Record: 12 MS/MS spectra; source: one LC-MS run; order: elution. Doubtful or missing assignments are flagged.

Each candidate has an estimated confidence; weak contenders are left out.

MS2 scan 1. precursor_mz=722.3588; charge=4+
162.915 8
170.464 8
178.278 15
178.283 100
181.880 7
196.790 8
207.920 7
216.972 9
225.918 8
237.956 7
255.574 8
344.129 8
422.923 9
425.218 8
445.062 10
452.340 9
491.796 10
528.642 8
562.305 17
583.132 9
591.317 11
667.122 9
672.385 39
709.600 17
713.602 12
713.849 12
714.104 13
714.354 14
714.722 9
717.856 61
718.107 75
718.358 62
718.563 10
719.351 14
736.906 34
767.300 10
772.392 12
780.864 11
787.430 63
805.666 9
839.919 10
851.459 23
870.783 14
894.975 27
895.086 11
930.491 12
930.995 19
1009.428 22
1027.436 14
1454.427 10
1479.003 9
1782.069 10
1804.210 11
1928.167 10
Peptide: EM(ox)LEHELEASQTEGTRAEVVQKVEK, probable
PTMs: oxidation on M2
Molecular formula: C120H200N34O46S
Bond coverage: 7 of 24
Source protein: Probable 6-phospho-beta-glucosidase (licH, P46320)
Residues whose order the peaks leave open: E1-M2, L3-E8, G14-K25
Ion assignments:
672.385  y12++
736.906  y13++
787.430  y14++
851.459  y15++
894.975  y16++
930.491  y17++
870.783  y23+++
1027.436  b8
767.300  b6-H2O
1009.428  b8-H2O
717.856  precursor-H2O++++
718.107  precursor-NH3++++
718.358  precursor-NH3++++ isotope
930.995  y17++ isotope

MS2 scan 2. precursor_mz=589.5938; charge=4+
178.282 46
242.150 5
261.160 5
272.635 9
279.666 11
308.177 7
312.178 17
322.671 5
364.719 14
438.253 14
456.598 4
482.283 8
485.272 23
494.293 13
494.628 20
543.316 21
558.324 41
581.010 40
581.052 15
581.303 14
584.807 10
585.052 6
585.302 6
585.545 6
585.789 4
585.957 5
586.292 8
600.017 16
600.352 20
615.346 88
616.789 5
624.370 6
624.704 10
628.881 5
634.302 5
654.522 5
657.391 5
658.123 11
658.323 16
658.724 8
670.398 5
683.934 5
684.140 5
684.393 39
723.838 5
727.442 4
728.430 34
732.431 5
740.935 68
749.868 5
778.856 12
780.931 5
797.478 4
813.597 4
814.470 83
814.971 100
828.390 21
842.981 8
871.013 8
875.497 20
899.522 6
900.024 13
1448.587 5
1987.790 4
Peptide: AGLKDPKRPIGSFIFLGPTGVGK, probable
PTMs: none
Molecular formula: C110H179N29O28
Bond coverage: 7 of 22
Source protein: Negative regulator of genetic competence ClpC/MecB (clpC, P37571)
Residues whose order the peaks leave open: A1-L3, K4-D5, P6-F13, P18-K23
Ion assignments:
558.324  y6
279.666  y6++
615.346  y7
308.177  y7++
728.430  y8
364.719  y8++
875.497  y9
438.253  y9++
624.370  y18+++
242.150  b3
485.272  b5
684.393  b13++
456.598  b13+++
740.935  b14++
494.293  b14+++
814.470  b15++
543.316  b15+++
871.013  b16++
581.010  b16+++
899.522  b17++
600.017  b17+++
261.160  internal FI
494.628  b14+++ isotope
600.352  b17+++ isotope
624.704  y18+++ isotope
814.971  b15++ isotope
900.024  b17++ isotope

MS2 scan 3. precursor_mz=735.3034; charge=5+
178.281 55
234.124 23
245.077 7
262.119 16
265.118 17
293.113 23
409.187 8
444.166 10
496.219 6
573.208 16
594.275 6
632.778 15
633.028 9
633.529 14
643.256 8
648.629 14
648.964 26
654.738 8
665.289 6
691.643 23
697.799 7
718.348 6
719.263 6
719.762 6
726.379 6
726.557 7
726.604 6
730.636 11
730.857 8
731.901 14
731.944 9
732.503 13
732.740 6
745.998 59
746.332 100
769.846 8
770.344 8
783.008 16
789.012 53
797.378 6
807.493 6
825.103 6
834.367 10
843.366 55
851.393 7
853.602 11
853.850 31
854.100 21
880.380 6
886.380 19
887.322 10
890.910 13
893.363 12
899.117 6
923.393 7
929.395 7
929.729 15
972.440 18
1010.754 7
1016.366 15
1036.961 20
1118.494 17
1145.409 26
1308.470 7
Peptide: NFFSM(ox)EDEEYEYEYIETERESHEEHEQK, secure
PTMs: oxidation on M5
Molecular formula: C158H218N38O62S
Bond coverage: 14 of 27
Source protein: Cell division protein SepF (sepF, O31728)
Residues whose order the peaks leave open: N1-F2, E6-D7, T17-K28
Ion assignments:
769.846  y12++
834.367  y13++
890.910  y14++
594.275  y14+++
972.440  y15++
648.629  y15+++
1036.961  y16++
691.643  y16+++
1118.494  y17++
745.998  y17+++
789.012  y18+++
843.366  y19+++
886.380  y20+++
929.395  y21+++
1010.754  y23+++
262.119  b2
409.187  b3
496.219  b4
643.256  b5
887.322  b7
1016.366  b8
1145.409  b9
1308.470  b10
234.124  a2
731.901  precursor-NH3^5
245.077  internal ED
265.118  internal EY-CO
293.113  internal EY
648.964  y15+++ isotope
746.332  y17+++ isotope
770.344  y12++ isotope
929.729  y21+++ isotope

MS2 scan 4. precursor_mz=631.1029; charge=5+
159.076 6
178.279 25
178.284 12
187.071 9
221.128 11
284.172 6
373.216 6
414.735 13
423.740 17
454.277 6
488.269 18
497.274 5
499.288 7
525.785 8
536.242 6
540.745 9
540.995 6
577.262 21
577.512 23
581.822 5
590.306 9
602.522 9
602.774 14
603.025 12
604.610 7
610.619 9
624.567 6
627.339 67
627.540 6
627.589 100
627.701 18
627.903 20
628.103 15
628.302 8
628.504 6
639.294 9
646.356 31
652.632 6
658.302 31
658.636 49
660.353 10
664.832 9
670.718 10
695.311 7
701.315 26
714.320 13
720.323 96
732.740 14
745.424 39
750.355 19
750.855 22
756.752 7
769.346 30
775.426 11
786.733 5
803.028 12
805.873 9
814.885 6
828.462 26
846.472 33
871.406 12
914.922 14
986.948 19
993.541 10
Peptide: KDIAAFVTFGEGSSNQGDFHEGANFAAVHK, probable
PTMs: none
Molecular formula: C140H203N39O45
Bond coverage: 13 of 29
Source protein: 2-oxoisovalerate dehydrogenase subunit alpha (bfmBAA, P37940)
Residues whose order the peaks leave open: K1-A5, N15-Q16, G17-A26, A27-V28, H29-K30
Ion assignments:
284.172  y2
454.277  y4
750.355  y14++
871.406  y16++
914.922  y17++
639.294  y18+++
986.948  y19++
658.302  y19+++
701.315  y20+++
720.323  y21+++
769.346  y22+++
803.028  y23+++
499.288  b5
646.356  b6
745.424  b7
373.216  b7++
846.472  b8
423.740  b8++
993.541  b9
497.274  b9++
525.785  b10++
590.306  b11++
805.873  y15-NH3++
828.462  b8-H2O
414.735  b8-H2O++
488.269  b9-H2O++
627.701  precursor-NH3^5
159.076  internal GE-CO
187.071  internal GE
627.903  precursor-NH3^5 isotope
628.103  precursor-NH3^5 2nd isotope
628.302  precursor-NH3^5 3rd isotope
658.636  y19+++ isotope
750.855  y14++ isotope

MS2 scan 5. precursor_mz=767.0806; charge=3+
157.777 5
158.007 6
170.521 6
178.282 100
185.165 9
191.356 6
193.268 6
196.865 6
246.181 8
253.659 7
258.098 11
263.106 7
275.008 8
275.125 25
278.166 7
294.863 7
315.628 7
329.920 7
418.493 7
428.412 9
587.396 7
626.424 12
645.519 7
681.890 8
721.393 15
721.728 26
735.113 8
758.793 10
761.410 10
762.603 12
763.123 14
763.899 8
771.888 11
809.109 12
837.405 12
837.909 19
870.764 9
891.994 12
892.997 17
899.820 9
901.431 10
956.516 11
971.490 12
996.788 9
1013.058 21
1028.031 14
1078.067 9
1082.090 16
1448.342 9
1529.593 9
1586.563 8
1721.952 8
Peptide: HHIEPVVTISHYEMPLGLVK, probable
PTMs: none
Molecular formula: C106H167N27O28S
Bond coverage: 7 of 19
Source protein: Aryl-phospho-beta-D-glucosidase BglH (bglH, P40740)
Residues whose order the peaks leave open: P5-E13, P15-L18, V19-K20
Ion assignments:
246.181  y2
626.424  y6
891.994  y16++
956.516  y17++
1013.058  y18++
721.393  y19+++
275.125  b2
771.888  b13++
837.405  b14++
761.410  precursor-NH3+++
721.728  y19+++ isotope
837.909  b14++ isotope

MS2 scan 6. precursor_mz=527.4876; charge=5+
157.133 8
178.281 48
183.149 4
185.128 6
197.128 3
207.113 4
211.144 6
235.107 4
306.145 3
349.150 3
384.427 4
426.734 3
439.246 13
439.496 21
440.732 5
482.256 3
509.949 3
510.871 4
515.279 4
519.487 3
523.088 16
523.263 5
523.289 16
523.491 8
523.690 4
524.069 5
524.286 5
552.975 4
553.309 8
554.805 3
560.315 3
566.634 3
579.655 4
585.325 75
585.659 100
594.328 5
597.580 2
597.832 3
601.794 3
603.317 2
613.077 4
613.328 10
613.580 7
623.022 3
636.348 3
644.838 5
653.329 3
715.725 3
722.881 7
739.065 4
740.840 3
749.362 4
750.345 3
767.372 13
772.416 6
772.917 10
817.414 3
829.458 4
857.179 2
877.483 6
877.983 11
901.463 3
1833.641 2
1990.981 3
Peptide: ALSFAYNIPLVGVHHIAGHIYANR, secure
PTMs: none
Molecular formula: C123H185N35O30
Bond coverage: 12 of 23
Source protein: tRNA N6-adenosine threonylcarbamoyltransferase (tsaD, O05518)
Residues whose order the peaks leave open: A1-L2, S3-F4, A5-Y6, G12-V13, H14-I16, A17-H19, Y21-R24
Ion assignments:
523.263  y4
636.348  y5
901.463  y8
644.838  y11++
722.881  y13++
482.256  y13+++
772.416  y14++
515.279  y14+++
552.975  y15+++
877.483  y16++
585.325  y16+++
623.022  y17+++
739.065  y20+++
185.128  b2
653.329  b6
767.372  b7
749.362  b7-H2O
750.345  b7-NH3
157.133  a2
306.145  internal SFA
349.150  internal AYN
585.659  y16+++ isotope
772.917  y14++ isotope
877.983  y16++ isotope

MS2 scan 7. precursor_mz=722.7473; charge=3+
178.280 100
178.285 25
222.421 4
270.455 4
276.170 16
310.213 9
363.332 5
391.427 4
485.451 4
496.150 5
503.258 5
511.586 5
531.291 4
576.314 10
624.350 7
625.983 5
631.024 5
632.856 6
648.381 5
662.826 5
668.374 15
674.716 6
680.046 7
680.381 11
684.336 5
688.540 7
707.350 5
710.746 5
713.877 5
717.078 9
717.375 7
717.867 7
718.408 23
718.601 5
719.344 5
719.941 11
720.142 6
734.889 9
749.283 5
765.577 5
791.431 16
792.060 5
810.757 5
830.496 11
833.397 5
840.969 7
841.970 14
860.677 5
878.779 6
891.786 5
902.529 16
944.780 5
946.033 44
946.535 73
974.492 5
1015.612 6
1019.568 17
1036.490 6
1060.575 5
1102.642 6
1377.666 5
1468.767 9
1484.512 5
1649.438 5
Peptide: KFPLVLGGDHSIAIGTLAGTAK, probable
PTMs: none
Molecular formula: C99H164N26O28
Bond coverage: 10 of 21
Source protein: Arginase (rocF, P39138)
Residues whose order the peaks leave open: P3-L4, G7-H10, G15-K22
Ion assignments:
718.408  y8
902.529  y10
1015.612  y11
1102.642  y12
1468.767  y16
734.889  y16++
791.431  y17++
840.969  y18++
946.033  y20++
631.024  y20+++
1019.568  y21++
680.046  y21+++
276.170  b2
576.314  b11++
632.856  b12++
668.374  b13++
717.078  precursor-NH3+++
310.213  internal PLV
680.381  y21+++ isotope
946.535  y20++ isotope

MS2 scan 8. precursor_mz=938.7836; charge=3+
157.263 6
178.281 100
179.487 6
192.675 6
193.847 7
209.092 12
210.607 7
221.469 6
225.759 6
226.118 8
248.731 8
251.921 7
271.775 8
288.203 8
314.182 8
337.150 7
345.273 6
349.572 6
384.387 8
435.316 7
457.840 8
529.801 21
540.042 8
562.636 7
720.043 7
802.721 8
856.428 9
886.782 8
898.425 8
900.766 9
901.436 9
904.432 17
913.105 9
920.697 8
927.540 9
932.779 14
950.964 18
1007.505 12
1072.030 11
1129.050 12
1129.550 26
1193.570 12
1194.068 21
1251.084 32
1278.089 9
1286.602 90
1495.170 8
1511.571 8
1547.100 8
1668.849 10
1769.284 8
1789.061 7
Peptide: NKADENEIC[+71.0371]AYFTADREVAVSELR, probable
Source protein: Surfactin synthase subunit 2 (srfAB, Q04747)
Ion assignments:
288.203  y2
529.801  y9++
950.964  y16++
1007.505  y17++
1072.030  y18++
1129.050  y19++
1193.570  y20++
1251.084  y21++
1286.602  y22++
900.766  y23+++
314.182  b3
1278.089  y22-NH3++
226.118  b2-NH3
932.779  precursor-H2O+++
1129.550  y19++ isotope
1194.068  y20++ isotope

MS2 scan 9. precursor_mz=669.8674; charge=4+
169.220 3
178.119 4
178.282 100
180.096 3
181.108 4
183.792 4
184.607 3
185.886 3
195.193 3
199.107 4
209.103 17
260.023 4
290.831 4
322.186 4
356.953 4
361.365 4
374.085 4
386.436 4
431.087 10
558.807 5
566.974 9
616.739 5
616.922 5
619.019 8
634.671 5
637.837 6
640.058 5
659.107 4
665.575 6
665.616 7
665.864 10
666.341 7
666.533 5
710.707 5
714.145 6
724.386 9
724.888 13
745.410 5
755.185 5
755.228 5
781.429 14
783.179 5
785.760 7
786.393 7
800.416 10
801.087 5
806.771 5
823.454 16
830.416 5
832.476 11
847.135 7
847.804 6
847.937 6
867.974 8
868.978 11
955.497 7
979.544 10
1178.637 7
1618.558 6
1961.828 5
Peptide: HAIGLQSDGGREILIHFGIDTVSLK, probable
PTMs: none
Molecular formula: C119H194N34O36
Bond coverage: 10 of 24
Source protein: PTS system glucose-specific EIICBA component (ptsG, P20166)
Residues whose order the peaks leave open: G4-D8, G9-L14, I19-D20, T21-K25
Ion assignments:
832.476  y8
979.544  y9
558.807  y10++
619.019  y17+++
785.760  y22+++
823.454  y23+++
847.135  y24+++
209.103  b2
322.186  b3
724.386  b14++
634.671  b18+++
710.707  b20+++
181.108  a2
665.616  precursor-NH3++++
665.864  precursor-NH3++++ isotope
724.888  b14++ isotope

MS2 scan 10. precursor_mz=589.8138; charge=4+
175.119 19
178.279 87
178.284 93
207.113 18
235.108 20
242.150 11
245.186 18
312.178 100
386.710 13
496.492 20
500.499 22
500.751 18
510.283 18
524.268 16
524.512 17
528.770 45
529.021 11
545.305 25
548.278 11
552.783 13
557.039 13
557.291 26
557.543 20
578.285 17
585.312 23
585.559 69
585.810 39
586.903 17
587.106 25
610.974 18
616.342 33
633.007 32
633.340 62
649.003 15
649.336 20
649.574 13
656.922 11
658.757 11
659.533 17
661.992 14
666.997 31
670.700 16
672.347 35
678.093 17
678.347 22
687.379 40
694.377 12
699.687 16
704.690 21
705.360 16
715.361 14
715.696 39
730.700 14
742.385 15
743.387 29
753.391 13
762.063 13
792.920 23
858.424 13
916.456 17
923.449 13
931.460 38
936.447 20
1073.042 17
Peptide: KPFHYVEVNKDEDLFHLLI, probable
PTMs: none
Molecular formula: C112H166N26O30
Bond coverage: 7 of 18
Source protein: L-threonine dehydratase biosynthetic IlvA (ilvA, P37946)
Residues whose order the peaks leave open: P2-H4, Y5-V6, E7-F15
Ion assignments:
245.186  y2
792.920  y13++
743.387  y18+++
510.283  b4
386.710  b6++
931.460  b15++
666.997  b16+++
704.690  b17+++
742.385  b18+++
585.312  precursor-H2O++++
585.559  precursor-NH3++++
585.810  precursor-NH3++++ isotope

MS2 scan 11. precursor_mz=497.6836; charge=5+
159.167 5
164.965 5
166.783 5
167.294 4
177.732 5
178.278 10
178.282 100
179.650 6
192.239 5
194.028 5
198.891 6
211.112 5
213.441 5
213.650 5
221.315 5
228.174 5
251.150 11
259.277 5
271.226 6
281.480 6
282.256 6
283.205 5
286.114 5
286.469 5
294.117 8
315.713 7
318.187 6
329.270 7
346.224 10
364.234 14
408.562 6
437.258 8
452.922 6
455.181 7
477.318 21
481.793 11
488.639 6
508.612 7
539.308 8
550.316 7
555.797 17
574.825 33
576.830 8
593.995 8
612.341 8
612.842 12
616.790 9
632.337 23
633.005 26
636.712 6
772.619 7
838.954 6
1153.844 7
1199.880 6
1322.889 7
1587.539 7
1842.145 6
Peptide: HLLLLDMHHIIADGVSRGIFVK, uncertain; else HLLLIDMHHIIADGVSRGIFVK, uncertain
These differ only by I and L, which have the same mass.
Ion assignments under the best match:
481.793  y9++
539.308  y10++
574.825  y11++
550.316  y15+++
593.995  y16+++
632.337  y17+++
251.150  b2
364.234  b3
477.318  b4
555.797  b9++
612.341  b10++
408.562  b10+++
346.224  b3-H2O
612.842  b10++ isotope

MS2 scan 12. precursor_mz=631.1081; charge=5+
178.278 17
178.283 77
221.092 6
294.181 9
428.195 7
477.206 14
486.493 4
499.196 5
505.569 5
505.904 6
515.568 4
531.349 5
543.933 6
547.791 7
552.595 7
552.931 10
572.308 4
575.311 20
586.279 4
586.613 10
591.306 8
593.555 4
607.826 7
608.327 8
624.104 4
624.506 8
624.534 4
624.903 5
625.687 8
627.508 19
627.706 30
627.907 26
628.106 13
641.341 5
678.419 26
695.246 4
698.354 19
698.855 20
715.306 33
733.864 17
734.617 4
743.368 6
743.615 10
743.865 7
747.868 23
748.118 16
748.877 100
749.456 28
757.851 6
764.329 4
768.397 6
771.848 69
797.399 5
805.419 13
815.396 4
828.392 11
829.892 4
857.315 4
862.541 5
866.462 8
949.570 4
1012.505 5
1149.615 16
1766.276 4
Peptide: YGSDKPDTRFDM(ox)LLTDVSDIVKDTEFK, probable
PTMs: oxidation on M12
Molecular formula: C138H215N33O49S
Bond coverage: 10 of 26
Source protein: Aspartate--tRNA(Asp/Asn) ligase (aspS, O32038)
Residues whose order the peaks leave open: Y1-G2, S3-D11, D16-V17, D19-I20, V21-E25, F26-K27
Ion assignments:
294.181  y2
866.462  y7
547.791  y9++
591.306  y10++
698.354  y12++
748.877  y13++
805.419  y14++
221.092  b2
428.195  b11+++
715.306  b12++
477.206  b12+++
771.848  b13++
828.392  b14++
552.595  b14+++
586.279  b15+++
627.508  precursor-H2O^5
627.706  precursor-NH3^5
552.931  b14+++ isotope
627.907  precursor-NH3^5 isotope
628.106  precursor-NH3^5 2nd isotope
698.855  y12++ isotope

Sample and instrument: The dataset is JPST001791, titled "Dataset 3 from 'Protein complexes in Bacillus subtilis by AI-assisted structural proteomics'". The biological source of the sample is Bacillus subtilis subsp. subtilis str. 168. Cells crosslinked in suspension with DSSO, lysed; soluble proteome fractionated by protein SEC into pools; tryptic digestion; crosslinked peptides enriched by SCX and separated by peptide SEC; Orbitrap Fusion Lumos or Q Exactive HF LC-MS/MS. Sample conditions: strain: 168; material: cells, soluble proteome; treatment: in-cell crosslinking with DSSO; extract: crosslinked peptides enriched by cation exchange and size exclusion chromatography. The sample was digested using trypsin. Spectra from Orbitrap Fusion Lumos.